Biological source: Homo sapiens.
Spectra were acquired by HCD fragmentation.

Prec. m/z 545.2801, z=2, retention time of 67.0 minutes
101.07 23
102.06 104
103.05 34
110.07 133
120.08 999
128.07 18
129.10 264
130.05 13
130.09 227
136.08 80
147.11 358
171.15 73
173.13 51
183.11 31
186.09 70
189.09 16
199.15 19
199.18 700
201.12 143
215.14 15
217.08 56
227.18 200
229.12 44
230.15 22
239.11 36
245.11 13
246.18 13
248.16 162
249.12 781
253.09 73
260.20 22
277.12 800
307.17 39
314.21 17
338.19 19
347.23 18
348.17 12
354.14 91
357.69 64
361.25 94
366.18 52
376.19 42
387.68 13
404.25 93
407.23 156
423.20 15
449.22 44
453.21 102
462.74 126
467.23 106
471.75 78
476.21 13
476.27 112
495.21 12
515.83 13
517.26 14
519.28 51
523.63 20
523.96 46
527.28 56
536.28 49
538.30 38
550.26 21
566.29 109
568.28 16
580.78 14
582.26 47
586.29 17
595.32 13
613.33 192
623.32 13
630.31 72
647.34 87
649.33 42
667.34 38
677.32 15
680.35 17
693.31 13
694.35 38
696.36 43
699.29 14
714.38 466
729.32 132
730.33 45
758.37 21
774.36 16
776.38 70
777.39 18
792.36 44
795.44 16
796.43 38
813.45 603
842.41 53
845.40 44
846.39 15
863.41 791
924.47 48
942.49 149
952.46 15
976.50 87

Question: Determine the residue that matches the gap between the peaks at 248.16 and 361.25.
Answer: The gap is 113.09, which matches leucine or isoleucine (L/I), residue mass 113.08.

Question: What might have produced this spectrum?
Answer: FEVTHDITK (prob. 0.90)

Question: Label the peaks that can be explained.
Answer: y1 +K 147.11, y2 +T 248.16, y3 +I 361.25, y4 +D 476.27, y5 +H 613.33, y5^2 307.17, y6 +T 714.38, y6^2 357.69, y7 +V 813.45, y7^2 407.23, y8 +E 942.49, y8^2 471.75, b2 +FE 277.12, b3 +V 376.19, b6 +THD 729.32, b7 +I 842.41, y1-H2O 129.10, y1-NH3 130.09, y2-H2O 230.15, y5-H2O 595.32, y7-NH3 796.43, y8-H2O^2 462.74, a2 249.12, internal VT-CO 173.13, internal VT-H2O 183.11, internal VT 201.12, internal IT 215.14, internal EV 229.12, internal TH 239.11, internal HD 253.09, internal THD 354.14, internal HDI 366.18, internal VTHD 453.21, internal EVTH 467.23, E immonium 102.06, H immonium 110.07, F immonium 120.08

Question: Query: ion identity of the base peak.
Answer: m/z 120.08 is due to F immonium, that is, the immonium ion of phenylalanine.

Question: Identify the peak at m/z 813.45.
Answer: m/z 813.45 is y7: the last 7 residues (VTHDITK), charge 1+.